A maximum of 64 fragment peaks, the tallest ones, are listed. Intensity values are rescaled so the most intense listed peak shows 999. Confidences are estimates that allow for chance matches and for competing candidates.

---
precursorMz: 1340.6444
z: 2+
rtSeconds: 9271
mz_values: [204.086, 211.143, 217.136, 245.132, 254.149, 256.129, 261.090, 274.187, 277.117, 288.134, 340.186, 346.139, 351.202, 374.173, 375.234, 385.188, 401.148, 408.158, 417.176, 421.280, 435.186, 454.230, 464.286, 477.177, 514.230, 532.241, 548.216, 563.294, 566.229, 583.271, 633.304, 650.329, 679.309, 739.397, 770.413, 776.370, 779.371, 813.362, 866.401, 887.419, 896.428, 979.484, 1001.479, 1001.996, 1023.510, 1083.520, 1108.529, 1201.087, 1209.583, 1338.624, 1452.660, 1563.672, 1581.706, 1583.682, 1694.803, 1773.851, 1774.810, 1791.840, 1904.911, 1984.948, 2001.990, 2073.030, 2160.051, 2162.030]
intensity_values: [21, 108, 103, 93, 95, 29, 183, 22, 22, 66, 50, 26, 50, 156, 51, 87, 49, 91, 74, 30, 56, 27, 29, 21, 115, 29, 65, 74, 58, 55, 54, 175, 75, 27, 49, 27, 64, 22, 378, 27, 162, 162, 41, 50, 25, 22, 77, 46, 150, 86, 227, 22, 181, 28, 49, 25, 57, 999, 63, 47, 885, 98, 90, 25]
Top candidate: IMEFSAPLPLENETEISESGMTVR (confident)
Mods: none | Calculated mass: 2679.2772 Da | Error: -1.1 ppm | Explained intensity: 83% | Cleavages seen: 20 of 23 | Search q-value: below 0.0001 | From protein: Centrosomal protein of 170 kDa (CEP170, H9G2K0) | Species: Macaca mulatta | Measured neutral mass: 2679.274 Da | Order not fixed by the main ion series: I1-M2, G20-M21, V23-R24
Ion assignments:
y2 +VR 274.187
y3 +T 375.234
y5 +GM 563.294
y6 +S 650.329
y7 +E 779.371
y8 +S 866.401
y9 +I 979.484
y10 +E 1108.529
y11 +T 1209.583
y12 +E 1338.624
y13 +N 1452.660
y14 +E 1581.706
y15 +L 1694.803
y16 +P 1791.840
y16^2+ 896.428
y17 +L 1904.911
y18 +P 2001.990
y18^2+ 1001.479
y19 +A 2073.030
y20 +S 2160.051
b2 +IM 245.132
b3 +E 374.173
b6 +FSA 679.309
b7 +P 776.370
y6-NH3 633.304
y14-H2O 1563.672
y16-H2O 1773.851
y16-NH3 1774.810
y16-H2O^2+ 887.419
y18-NH3 1984.948
a2 217.136
PL internal 211.143
SAP internal 256.129
ME internal 261.090
EF internal 277.117
PLE internal 340.186
MEF internal 408.158
PLPL internal 421.280
EFSA internal 435.186
PLEN internal 454.230
PLENE internal 583.271

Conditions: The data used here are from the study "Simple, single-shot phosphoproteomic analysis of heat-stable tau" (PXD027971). Organisms in this study: Macaca mulatta and Rattus norvegicus. Sample details: material: dorsolateral prefrontal cortex; time: 25.3 years of age; age group: aged; extract: heat-stable fraction, total lysate (unenriched). enzyme=trypsin. The spectra were recorded on Q Exactive.